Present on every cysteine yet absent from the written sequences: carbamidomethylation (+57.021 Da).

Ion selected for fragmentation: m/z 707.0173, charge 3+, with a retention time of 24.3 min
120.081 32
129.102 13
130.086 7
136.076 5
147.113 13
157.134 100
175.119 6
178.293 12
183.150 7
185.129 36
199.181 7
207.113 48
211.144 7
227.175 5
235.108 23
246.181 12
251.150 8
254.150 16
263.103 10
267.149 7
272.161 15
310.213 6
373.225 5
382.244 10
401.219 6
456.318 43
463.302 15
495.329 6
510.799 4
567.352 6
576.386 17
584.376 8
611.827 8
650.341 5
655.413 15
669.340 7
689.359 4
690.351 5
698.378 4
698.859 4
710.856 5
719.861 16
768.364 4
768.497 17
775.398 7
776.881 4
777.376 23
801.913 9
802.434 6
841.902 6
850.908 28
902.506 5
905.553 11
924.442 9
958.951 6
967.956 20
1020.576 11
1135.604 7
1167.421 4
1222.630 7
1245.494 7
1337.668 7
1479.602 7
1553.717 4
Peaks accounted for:
m/z 147.113: y1 +K
m/z 246.181: y2 +V
m/z 456.318: y4 +PL
m/z 584.376: y5 +Q
m/z 655.413: y6 +A
m/z 768.497: y7 +L
m/z 905.553: y8 +H
m/z 1020.576: y9 +N[Deamidated]
m/z 510.799: y9++
m/z 1135.604: y10 +D
m/z 1222.630: y11 +S
m/z 611.827: y11++
m/z 1337.668: y12 +D
m/z 669.340: y12++
m/z 719.861: y13++ +T
m/z 777.376: y14++ +D
m/z 850.908: y15++ +F
m/z 924.442: y16++ +F
m/z 967.956: y17++ +S
m/z 185.129: b2 +AI
m/z 272.161: b3 +S
m/z 129.102: y1-H2O
m/z 130.086: y1-NH3
m/z 567.352: y5-NH3
m/z 710.856: y13-H2O++
m/z 768.364: y14-H2O++
m/z 841.902: y15-H2O++
m/z 958.951: y17-H2O++
m/z 254.150: b3-H2O
m/z 401.219: b4-H2O
m/z 157.134: a2
m/z 183.150: int. PL-CO
m/z 207.113: int. SF-CO
m/z 211.144: int. PL
m/z 235.108: int. SF
m/z 251.150: int. HL
m/z 263.103: int. FD
m/z 310.213: int. PLV
m/z 120.081: imm(F)
Candidate sequences: {"AISFFDTDSDN[Deamidated]HLAQPLVK": "99%"}
Mods: deamidation on N11 | Chemical formula: C95H143N23O32 | Calculated mass: 2118.0269 Da | Error: +1.5 ppm | Explained intensity: 79% | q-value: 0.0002 | Source protein: ATP-dependent RNA helicase DDX4 (Ddx4, Q61496) | Residues: 613-631

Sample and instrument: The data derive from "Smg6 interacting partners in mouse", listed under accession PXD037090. The sample derives from Mus musculus. Conditions of this sample: material: chromatoid body from testis; genotype: control (Smg6 floxed, Ngn3-Cre negative); extract: DDX4 immunoprecipitation (chromatoid body isolation). Protease for the digest: trypsin. Fragment spectra were generated by HCD and measured on LTQ Orbitrap Elite.